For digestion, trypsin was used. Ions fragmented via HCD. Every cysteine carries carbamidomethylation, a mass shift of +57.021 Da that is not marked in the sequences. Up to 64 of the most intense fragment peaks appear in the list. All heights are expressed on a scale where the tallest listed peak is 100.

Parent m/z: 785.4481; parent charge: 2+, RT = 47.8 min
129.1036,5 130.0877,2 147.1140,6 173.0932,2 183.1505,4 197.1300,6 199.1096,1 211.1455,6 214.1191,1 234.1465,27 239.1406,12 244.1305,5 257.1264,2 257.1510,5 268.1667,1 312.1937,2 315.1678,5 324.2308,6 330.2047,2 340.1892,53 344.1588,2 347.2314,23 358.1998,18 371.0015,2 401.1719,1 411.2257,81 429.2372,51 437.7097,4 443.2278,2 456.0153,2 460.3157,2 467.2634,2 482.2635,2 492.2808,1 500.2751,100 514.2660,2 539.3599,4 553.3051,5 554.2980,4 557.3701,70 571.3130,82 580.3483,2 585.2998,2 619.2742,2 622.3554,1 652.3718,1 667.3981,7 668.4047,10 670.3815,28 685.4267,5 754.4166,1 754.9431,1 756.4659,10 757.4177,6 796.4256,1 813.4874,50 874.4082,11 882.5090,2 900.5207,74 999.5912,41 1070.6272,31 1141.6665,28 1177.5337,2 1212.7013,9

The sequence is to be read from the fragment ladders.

The precursor at m/z 785.4481, charge 2+, has a neutral mass of 1568.882 Da.

y ions read from the C-terminal end; the starting point is water plus a proton (19.018):
y1 147.1140: +128.0962 = K
y2 234.1465: +87.0325 = S
y3 347.2314: +113.0849 = L/I
y4 460.3157: +113.0843 = L/I
y5 557.3701: +97.0544 = P
y6 685.4267: +128.0566 = Q
y7 756.4659: +71.0392 = A
y8 813.4874: +57.0215 = G
y9 900.5207: +87.0333 = S
y10 999.5912: +99.0705 = V
y11 1070.6272: +71.0360 = A
y12 1141.6665: +71.0393 = A
y13 1212.7013: +71.0348 = A
The gap from the last y ion to the whole peptide (MH+) is 357.19, which corresponds to a gap of unknown composition

b series (read from the N-terminus; start 1.007, a proton):
b2 257.1510: +256.1437 = a gap, perhaps K + Q
b3 358.1998: +101.0488 = T
b4 429.2372: +71.0374 = A
b5 500.2751: +71.0379 = A
b6 571.3130: +71.0379 = A
b7 670.3815: +99.0685 = V
b8 757.4177: +87.0362 = S

Together the steps give {256.1437}TAAAVSGAQPLLSK, with each open stretch written as its mass. Mass does not tell L from I, so L stands for either.

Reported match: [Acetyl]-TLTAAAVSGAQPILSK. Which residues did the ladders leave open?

256.1437: [Acetyl]-TL, 256.142 by calculation
Total: 1568.877 Da calculated, 1568.882 Da from the precursor.

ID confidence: 99%
Fragment annotation:
| m/z | ion |
|---|---|
| 500.2751 | b5 |
| 571.3130 | b6 |
| 411.2257 | b4-H2O |
| 900.5207 | y9 |
| 557.3701 | y5 |
| 340.1892 | b3-H2O |
| 429.2372 | b4 |
| 813.4874 | y8 |
| 999.5912 | y10 |
| 1070.6272 | y11 |
| 670.3815 | b7 |
| 1141.6665 | y12 |
| 234.1465 | y2 |
| 347.2314 | y3 |
| 358.1998 | b3 |
| 239.1406 | b2-H2O |
| 668.4047 | y6-NH3 |
| 756.4659 | y7 |
| 1212.7013 | y13 |
| 211.1455 | PI internal |
| 757.4177 | b8 |
| 147.1140 | y1 |
| 324.2308 | PIL internal |
| 129.1036 | y1-H2O |
| 553.3051 | b6-H2O |
| 685.4267 | y6 |
| 315.1678 | TAAA internal |
| 244.1305 | TAA internal |
| 257.1510 | b2 |
| 539.3599 | y5-H2O |
| 183.1505 | PI-CO internal |
| 344.1588 | SGAQ internal |
| 173.0932 | TA internal |
| 882.5090 | y9-H2O |
| 130.0877 | y1-NH3 |
| 330.2047 | a3 |
| 482.2635 | b5-H2O |
| 257.1264 | GAQ internal |
| 460.3157 | y4 |
| 652.3718 | b7-H2O |
| 796.4256 | b9-H2O |
| 214.1191 | AAA internal |